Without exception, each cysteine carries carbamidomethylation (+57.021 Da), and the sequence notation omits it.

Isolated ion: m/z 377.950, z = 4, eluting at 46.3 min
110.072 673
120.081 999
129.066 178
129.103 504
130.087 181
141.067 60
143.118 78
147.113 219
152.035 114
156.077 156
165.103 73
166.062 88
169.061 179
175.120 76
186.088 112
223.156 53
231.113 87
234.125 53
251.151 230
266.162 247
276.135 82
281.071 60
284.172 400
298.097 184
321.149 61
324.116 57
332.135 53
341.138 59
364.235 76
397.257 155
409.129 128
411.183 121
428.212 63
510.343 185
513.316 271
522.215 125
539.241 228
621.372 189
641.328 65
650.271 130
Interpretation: GQCHLQFQLIHK
How sure: high
PTMs: only the fixed ones | Calculated monoisotopic mass: 1507.7718 Da | Explained intensity: 71% | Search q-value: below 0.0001 | Taxon: Homo sapiens | Residues whose order the peaks leave open: G1-Q2, C3-Q8
What each peak is:
120.08 → immonium F
110.07 → immonium H
129.10 → y1-H2O
284.17 → y2
266.16 → y2-H2O
251.15 → int(HL)
539.24 → int(QCHL)
147.11 → y1
621.37 → y5-NH3
510.34 → y4
298.10 → int(CH)
130.09 → y1-NH3
169.06 → b2-NH3
397.26 → y3
411.18 → int(CHL)
186.09 → b2
276.14 → int(QF)
364.24 → int(LIH)
223.16 → int(HL-CO)

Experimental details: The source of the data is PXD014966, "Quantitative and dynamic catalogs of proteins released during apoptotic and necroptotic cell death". Source organism: Homo sapiens. The enzyme used for digestion was trypsin. Dissociation method: HCD.